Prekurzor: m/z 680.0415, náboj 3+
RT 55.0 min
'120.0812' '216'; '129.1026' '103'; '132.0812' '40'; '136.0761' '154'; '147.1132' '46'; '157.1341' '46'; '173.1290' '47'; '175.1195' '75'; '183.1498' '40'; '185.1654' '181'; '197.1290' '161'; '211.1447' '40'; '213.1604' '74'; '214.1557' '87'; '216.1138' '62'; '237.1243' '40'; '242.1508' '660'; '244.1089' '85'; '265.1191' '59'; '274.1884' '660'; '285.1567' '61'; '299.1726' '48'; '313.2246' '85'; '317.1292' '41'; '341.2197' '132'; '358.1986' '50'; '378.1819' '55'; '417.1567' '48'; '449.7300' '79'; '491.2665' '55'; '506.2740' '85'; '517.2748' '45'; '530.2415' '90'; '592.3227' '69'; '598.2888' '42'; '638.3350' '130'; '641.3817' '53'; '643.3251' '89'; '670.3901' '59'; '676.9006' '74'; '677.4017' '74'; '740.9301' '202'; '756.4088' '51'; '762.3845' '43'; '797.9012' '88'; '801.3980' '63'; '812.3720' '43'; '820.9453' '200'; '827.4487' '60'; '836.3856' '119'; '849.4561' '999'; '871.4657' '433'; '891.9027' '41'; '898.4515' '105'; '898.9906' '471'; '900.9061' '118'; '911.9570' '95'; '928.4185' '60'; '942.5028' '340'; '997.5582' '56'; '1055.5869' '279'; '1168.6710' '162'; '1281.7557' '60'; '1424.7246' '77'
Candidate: GAIVGC[+57.0215]GAALLLAPEKGADVR
Match probability: 0.99
Competing matches: -
Monoisotopic mass: 2037.1041 Da
Precursor mass error: -0.7 ppm
Share of listed intensity explained: 64%
Bond coverage: 13 of 20
Precursor neutral mass: 2037.103 Da
Cleavage: one end was not made by the enzyme
Stretches of unproven order: G1-I3, G7-A8, P14-K16, G17-D19
Explained peaks:
175.1195  y1
185.1654  int(IV-CO)
213.1604  int(IV)
214.1557  a3
242.1508  b3
274.1884  y2
313.2246  a4
317.1292  int(VGC[+57.0215])
341.2197  b4
517.2748  y5
598.2888  int(PEKGAD)
641.3817  y12²⁺
676.9006  y13²⁺
677.4017  y13²⁺ iso1
740.9301  y15²⁺
756.4088  y7-H2O
820.9453  y16²⁺
849.4561  y17²⁺
871.4657  y8
898.9906  y18²⁺
942.5028  y9
1055.5869  y10
1168.6710  y11
1281.7557  y12

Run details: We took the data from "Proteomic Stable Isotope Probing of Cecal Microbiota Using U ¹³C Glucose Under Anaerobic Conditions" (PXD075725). Conditions of this sample: organism: mouse cecal microbiota; treatment: 100% U-13C glucose labelling; medium: deoxygenated M9 medium with 0.3 g/L sodium thioglycolate; setting: anaerobic incubation. Cleaved with trypsin. Fragmentation was carried out by HCD, with Orbitrap Fusion Lumos as the instrument.